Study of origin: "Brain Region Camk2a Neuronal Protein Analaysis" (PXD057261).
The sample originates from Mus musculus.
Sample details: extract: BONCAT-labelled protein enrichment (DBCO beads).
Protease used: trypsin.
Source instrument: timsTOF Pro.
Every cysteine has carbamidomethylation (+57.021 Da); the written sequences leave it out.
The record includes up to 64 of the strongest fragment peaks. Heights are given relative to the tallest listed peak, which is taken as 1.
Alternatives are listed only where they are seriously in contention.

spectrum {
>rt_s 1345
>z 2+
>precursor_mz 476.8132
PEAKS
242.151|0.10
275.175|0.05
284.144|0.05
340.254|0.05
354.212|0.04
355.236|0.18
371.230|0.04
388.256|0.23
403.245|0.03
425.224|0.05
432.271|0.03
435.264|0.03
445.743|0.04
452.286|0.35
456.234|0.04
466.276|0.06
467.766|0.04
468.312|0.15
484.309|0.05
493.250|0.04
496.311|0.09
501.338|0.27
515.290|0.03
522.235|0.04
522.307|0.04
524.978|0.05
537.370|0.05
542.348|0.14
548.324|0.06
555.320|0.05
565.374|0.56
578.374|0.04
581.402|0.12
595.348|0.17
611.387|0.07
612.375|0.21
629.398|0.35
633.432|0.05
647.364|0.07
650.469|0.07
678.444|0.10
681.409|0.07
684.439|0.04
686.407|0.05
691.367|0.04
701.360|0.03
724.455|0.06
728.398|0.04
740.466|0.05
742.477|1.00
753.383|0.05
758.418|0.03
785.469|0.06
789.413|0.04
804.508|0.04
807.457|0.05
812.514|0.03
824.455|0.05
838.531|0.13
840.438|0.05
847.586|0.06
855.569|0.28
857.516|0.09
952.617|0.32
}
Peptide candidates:
#1 PLLQLLQK (0.99)
Modifications: none
Molecular formula: C45H81N11O11
Calculated mass: 951.6117 Da
Matched intensity: 61%
Bonds covered: 6 of 7
Protein: m7GpppX diphosphatase (Dcps, Q9DAR7)
Residues: 325-332
Species: Mus musculus
Termini: one end was not made by the enzyme
Residues the ladder does not order: Q7-K8
Annotation: 242.151 -> LQ internal, 275.175 -> y2, 355.236 -> LLQ internal, 371.230 -> y3-NH3, 388.256 -> y3, 435.264 -> b4-NH3, 452.286 -> b4, 484.309 -> y4-NH3, 501.338 -> y4, 565.374 -> b5, 612.375 -> y5-NH3, 629.398 -> y5, 678.444 -> b6, 742.477 -> y6, 838.531 -> y7-NH3, 855.569 -> y7, 952.617 -> p